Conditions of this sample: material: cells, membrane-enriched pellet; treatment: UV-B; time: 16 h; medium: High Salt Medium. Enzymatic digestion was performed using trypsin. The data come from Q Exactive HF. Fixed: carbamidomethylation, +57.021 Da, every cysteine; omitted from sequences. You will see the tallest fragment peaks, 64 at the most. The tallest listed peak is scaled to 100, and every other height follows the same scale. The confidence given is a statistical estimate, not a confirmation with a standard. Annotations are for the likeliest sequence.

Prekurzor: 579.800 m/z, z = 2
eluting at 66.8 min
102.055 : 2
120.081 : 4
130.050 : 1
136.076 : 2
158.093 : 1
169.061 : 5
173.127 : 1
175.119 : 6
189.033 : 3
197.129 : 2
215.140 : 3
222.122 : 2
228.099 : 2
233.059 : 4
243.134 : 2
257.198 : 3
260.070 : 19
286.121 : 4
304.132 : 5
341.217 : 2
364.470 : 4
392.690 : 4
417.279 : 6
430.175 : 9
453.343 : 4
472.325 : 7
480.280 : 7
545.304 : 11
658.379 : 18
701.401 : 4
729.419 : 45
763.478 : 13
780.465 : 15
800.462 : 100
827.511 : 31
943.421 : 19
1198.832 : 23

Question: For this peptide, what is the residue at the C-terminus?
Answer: Arginine, R.

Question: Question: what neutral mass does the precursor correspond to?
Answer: Subtract 1.00728 from the m/z and multiply the result by 2: 1157.585 Da.

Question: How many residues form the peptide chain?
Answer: It contains 10 residues.

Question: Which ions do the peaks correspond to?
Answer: y7 at 800.462, y6 at 729.419, b2 at 260.070, y4 at 545.304, b4 at 430.175, y1 at 175.119, internal LE-CO at 215.140, b1 at 189.033, internal LE at 243.134, immonium E at 102.055, y1-NH3 at 158.093

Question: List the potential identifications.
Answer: [+27.9949]-CAVAALEQLR, 0.90

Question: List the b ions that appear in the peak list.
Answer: b1, b2 and b4.

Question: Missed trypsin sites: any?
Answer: Missed cleavages: none.

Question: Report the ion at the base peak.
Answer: m/z 800.462 is assigned as y7, that is, the last 7 residues (AALEQLR), charge 1+.

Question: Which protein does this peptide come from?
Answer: Uncharacterized protein (CHLRE_16g659950v5, A8J8M5), residues 642 to 651; it is shared, with other genes numbering 1.